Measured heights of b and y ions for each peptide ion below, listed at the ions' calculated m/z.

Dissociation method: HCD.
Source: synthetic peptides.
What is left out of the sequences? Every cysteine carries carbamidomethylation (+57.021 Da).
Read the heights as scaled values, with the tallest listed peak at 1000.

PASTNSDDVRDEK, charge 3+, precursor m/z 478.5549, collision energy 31
x:147.11, RelativeIntensity:445, annotation:y1 / x:169.10, RelativeIntensity:1000, annotation:b2 / x:256.13, RelativeIntensity:154, annotation:b3 / x:274.15, RelativeIntensity:33, annotation:y4^2 / x:276.16, RelativeIntensity:636, annotation:y2
x:323.68, RelativeIntensity:407, annotation:y5^2 / x:357.18, RelativeIntensity:125, annotation:b4 / x:391.18, RelativeIntensity:38, annotation:y3 / x:482.22, RelativeIntensity:12, annotation:y8^2 / x:539.24, RelativeIntensity:80, annotation:y9^2
x:547.28, RelativeIntensity:102, annotation:y4 / x:558.25, RelativeIntensity:84, annotation:b6 / x:579.75, RelativeIntensity:278, annotation:b11^2 / x:589.77, RelativeIntensity:64, annotation:y10^2 / x:633.28, RelativeIntensity:361, annotation:y11^2
x:644.28, RelativeIntensity:62, annotation:b12^2 / x:646.35, RelativeIntensity:132, annotation:y5 / x:668.80, RelativeIntensity:385, annotation:y12^2 / x:673.28, RelativeIntensity:36, annotation:b7 / x:761.38, RelativeIntensity:175, annotation:y6
x:788.31, RelativeIntensity:5, annotation:b8 / x:876.41, RelativeIntensity:110, annotation:y7 / x:887.37, RelativeIntensity:6, annotation:b9 / x:963.44, RelativeIntensity:159, annotation:y8 / x:1077.48, RelativeIntensity:49, annotation:y9
x:1178.53, RelativeIntensity:15, annotation:y10

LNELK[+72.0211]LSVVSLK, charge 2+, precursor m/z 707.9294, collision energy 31
x:147.11, RelativeIntensity:1000, annotation:y1 / x:228.13, RelativeIntensity:718, annotation:b2 / x:260.20, RelativeIntensity:145, annotation:y2 / x:347.23, RelativeIntensity:541, annotation:y3 / x:357.18, RelativeIntensity:790, annotation:b3
x:392.23, RelativeIntensity:7, annotation:b6^2 / x:446.30, RelativeIntensity:310, annotation:y4 / x:470.26, RelativeIntensity:245, annotation:b4 / x:473.30, RelativeIntensity:107, annotation:y8^2 / x:485.28, RelativeIntensity:50, annotation:b8^2
x:545.37, RelativeIntensity:120, annotation:y5 / x:632.40, RelativeIntensity:673, annotation:y6 / x:670.38, RelativeIntensity:68, annotation:b5 / x:745.48, RelativeIntensity:780, annotation:y7 / x:870.49, RelativeIntensity:37, annotation:b7
x:945.60, RelativeIntensity:443, annotation:y8 / x:1058.68, RelativeIntensity:410, annotation:y9 / x:1068.63, RelativeIntensity:59, annotation:b9 / x:1187.72, RelativeIntensity:201, annotation:y10 / x:1301.77, RelativeIntensity:8, annotation:y11

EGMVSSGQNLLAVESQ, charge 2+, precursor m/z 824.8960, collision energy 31
x:147.08, RelativeIntensity:1000, annotation:y1 / x:187.07, RelativeIntensity:289, annotation:b2 / x:234.11, RelativeIntensity:938, annotation:y2 / x:318.11, RelativeIntensity:276, annotation:b3 / x:363.15, RelativeIntensity:129, annotation:y3
x:417.18, RelativeIntensity:82, annotation:b4 / x:462.22, RelativeIntensity:63, annotation:y4 / x:504.21, RelativeIntensity:45, annotation:b5 / x:533.26, RelativeIntensity:46, annotation:y5 / x:646.34, RelativeIntensity:49, annotation:y6
x:776.32, RelativeIntensity:20, annotation:b8 / x:890.37, RelativeIntensity:45, annotation:b9 / x:1001.53, RelativeIntensity:3, annotation:y9 / x:1003.45, RelativeIntensity:73, annotation:b10 / x:1116.54, RelativeIntensity:37, annotation:b11
x:1187.57, RelativeIntensity:56, annotation:b12 / x:1232.61, RelativeIntensity:14, annotation:y12 / x:1286.64, RelativeIntensity:59, annotation:b13 / x:1415.68, RelativeIntensity:12, annotation:b14 / x:1502.72, RelativeIntensity:7, annotation:b15
x:1519.74, RelativeIntensity:6, annotation:y15

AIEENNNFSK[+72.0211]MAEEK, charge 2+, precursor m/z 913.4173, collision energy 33
x:147.11, RelativeIntensity:392, annotation:y1 / x:185.13, RelativeIntensity:949, annotation:b2 / x:276.16, RelativeIntensity:425, annotation:y2 / x:314.17, RelativeIntensity:239, annotation:b3 / x:405.20, RelativeIntensity:333, annotation:y3
x:443.21, RelativeIntensity:93, annotation:b4 / x:476.24, RelativeIntensity:896, annotation:y4 / x:607.28, RelativeIntensity:855, annotation:y5 / x:807.39, RelativeIntensity:378, annotation:y6 / x:894.42, RelativeIntensity:1000, annotation:y7
x:1041.49, RelativeIntensity:576, annotation:y8 / x:1155.54, RelativeIntensity:432, annotation:y9 / x:1269.58, RelativeIntensity:257, annotation:y10 / x:1350.60, RelativeIntensity:70, annotation:b11 / x:1383.62, RelativeIntensity:342, annotation:y11
x:1512.66, RelativeIntensity:136, annotation:y12 / x:1641.71, RelativeIntensity:111, annotation:y13

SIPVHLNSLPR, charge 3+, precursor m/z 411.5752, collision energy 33
x:136.59, RelativeIntensity:19, annotation:y2^2 / x:175.12, RelativeIntensity:350, annotation:y1 / x:201.12, RelativeIntensity:185, annotation:b2 / x:272.17, RelativeIntensity:325, annotation:y2 / x:298.18, RelativeIntensity:33, annotation:b3
x:350.21, RelativeIntensity:31, annotation:y6^2 / x:385.26, RelativeIntensity:76, annotation:y3 / x:418.74, RelativeIntensity:724, annotation:y7^2 / x:468.27, RelativeIntensity:60, annotation:y8^2 / x:472.29, RelativeIntensity:276, annotation:y4
x:516.80, RelativeIntensity:70, annotation:y9^2 / x:573.34, RelativeIntensity:55, annotation:y10^2 / x:586.33, RelativeIntensity:893, annotation:y5 / x:699.41, RelativeIntensity:1000, annotation:y6 / x:836.47, RelativeIntensity:498, annotation:y7
x:935.54, RelativeIntensity:122, annotation:y8

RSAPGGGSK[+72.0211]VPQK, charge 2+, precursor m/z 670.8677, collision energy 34
x:147.11, RelativeIntensity:90, annotation:y1 / x:275.17, RelativeIntensity:74, annotation:y2 / x:315.18, RelativeIntensity:45, annotation:b3 / x:372.22, RelativeIntensity:1000, annotation:y3 / x:471.29, RelativeIntensity:38, annotation:y4
x:485.26, RelativeIntensity:53, annotation:b10^2 / x:870.44, RelativeIntensity:293, annotation:b9 / x:969.51, RelativeIntensity:990, annotation:b10 / x:1194.62, RelativeIntensity:65, annotation:b12

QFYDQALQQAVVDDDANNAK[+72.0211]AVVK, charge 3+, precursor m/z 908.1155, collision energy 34
x:147.11, RelativeIntensity:919, annotation:y1 / x:173.13, RelativeIntensity:1000, annotation:y3^2 / x:345.25, RelativeIntensity:407, annotation:y3 / x:416.29, RelativeIntensity:630, annotation:y4 / x:616.40, RelativeIntensity:643, annotation:y5
x:682.28, RelativeIntensity:353, annotation:b5 / x:753.32, RelativeIntensity:714, annotation:b6 / x:915.53, RelativeIntensity:321, annotation:y8 / x:994.46, RelativeIntensity:343, annotation:b8 / x:1216.62, RelativeIntensity:399, annotation:y11
x:1331.64, RelativeIntensity:783, annotation:y12 / x:1430.71, RelativeIntensity:640, annotation:y13

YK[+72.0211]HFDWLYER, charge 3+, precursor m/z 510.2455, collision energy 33
x:175.12, RelativeIntensity:385, annotation:y1 / x:290.66, RelativeIntensity:14, annotation:y4^2 / x:304.16, RelativeIntensity:172, annotation:y2 / x:364.19, RelativeIntensity:44, annotation:b2 / x:382.17, RelativeIntensity:154, annotation:b5^2
x:467.22, RelativeIntensity:1000, annotation:y3 / x:475.21, RelativeIntensity:26, annotation:b6^2 / x:501.25, RelativeIntensity:263, annotation:b3 / x:580.31, RelativeIntensity:573, annotation:y4 / x:583.27, RelativeIntensity:32, annotation:y8^2
x:648.31, RelativeIntensity:36, annotation:b4 / x:683.33, RelativeIntensity:28, annotation:y9^2 / x:763.34, RelativeIntensity:304, annotation:b5 / x:766.39, RelativeIntensity:175, annotation:y5 / x:881.42, RelativeIntensity:83, annotation:y6
x:949.42, RelativeIntensity:134, annotation:b6 / x:1028.48, RelativeIntensity:64, annotation:y7 / x:1062.50, RelativeIntensity:18, annotation:b7

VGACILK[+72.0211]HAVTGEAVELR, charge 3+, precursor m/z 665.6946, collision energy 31
x:157.10, RelativeIntensity:837, annotation:b2 / x:175.12, RelativeIntensity:222, annotation:y1 / x:209.13, RelativeIntensity:5, annotation:y3^2 / x:228.13, RelativeIntensity:200, annotation:b3 / x:258.66, RelativeIntensity:9, annotation:y4^2
x:288.20, RelativeIntensity:316, annotation:y2 / x:387.21, RelativeIntensity:23, annotation:y7^2 / x:417.25, RelativeIntensity:186, annotation:y3 / x:476.26, RelativeIntensity:22, annotation:b8^2 / x:487.27, RelativeIntensity:26, annotation:y9^2
x:511.78, RelativeIntensity:5, annotation:b9^2 / x:516.31, RelativeIntensity:97, annotation:y4 / x:561.31, RelativeIntensity:12, annotation:b10^2 / x:587.35, RelativeIntensity:293, annotation:y5 / x:591.32, RelativeIntensity:337, annotation:y11^2
x:614.33, RelativeIntensity:43, annotation:b6 / x:640.34, RelativeIntensity:66, annotation:b12^2 / x:691.38, RelativeIntensity:243, annotation:y12^2 / x:716.39, RelativeIntensity:138, annotation:y6 / x:747.92, RelativeIntensity:188, annotation:y13^2
x:773.42, RelativeIntensity:553, annotation:y7 / x:804.46, RelativeIntensity:274, annotation:y14^2 / x:874.46, RelativeIntensity:1000, annotation:y8 / x:919.99, RelativeIntensity:55, annotation:y16^2 / x:948.50, RelativeIntensity:135, annotation:y17^2
x:951.51, RelativeIntensity:55, annotation:b8 / x:973.53, RelativeIntensity:331, annotation:y9 / x:1022.55, RelativeIntensity:32, annotation:b9 / x:1044.57, RelativeIntensity:449, annotation:y10 / x:1181.63, RelativeIntensity:394, annotation:y11
x:1381.74, RelativeIntensity:81, annotation:y12 / x:1494.83, RelativeIntensity:21, annotation:y13

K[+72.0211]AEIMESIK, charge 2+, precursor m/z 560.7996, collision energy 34
x:147.11, RelativeIntensity:342, annotation:y1 / x:260.20, RelativeIntensity:164, annotation:y2 / x:272.16, RelativeIntensity:438, annotation:b2 / x:304.16, RelativeIntensity:18, annotation:y5^2 / x:347.23, RelativeIntensity:348, annotation:y3
x:401.20, RelativeIntensity:508, annotation:b3 / x:476.27, RelativeIntensity:202, annotation:y4 / x:514.29, RelativeIntensity:77, annotation:b4 / x:607.31, RelativeIntensity:390, annotation:y5 / x:645.33, RelativeIntensity:32, annotation:b5
x:720.40, RelativeIntensity:398, annotation:y6 / x:774.37, RelativeIntensity:29, annotation:b6 / x:849.44, RelativeIntensity:1000, annotation:y7 / x:861.40, RelativeIntensity:16, annotation:b7 / x:920.48, RelativeIntensity:800, annotation:y8

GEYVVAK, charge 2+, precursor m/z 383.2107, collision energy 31
x:147.11, RelativeIntensity:294, annotation:y1 / x:187.07, RelativeIntensity:487, annotation:b2 / x:208.65, RelativeIntensity:6, annotation:y4^2 / x:218.15, RelativeIntensity:543, annotation:y2 / x:290.18, RelativeIntensity:68, annotation:y5^2
x:317.22, RelativeIntensity:470, annotation:y3 / x:350.13, RelativeIntensity:83, annotation:b3 / x:416.29, RelativeIntensity:334, annotation:y4 / x:449.20, RelativeIntensity:22, annotation:b4 / x:548.27, RelativeIntensity:3, annotation:b5
x:579.35, RelativeIntensity:1000, annotation:y5 / x:619.31, RelativeIntensity:9, annotation:b6 / x:708.39, RelativeIntensity:4, annotation:y6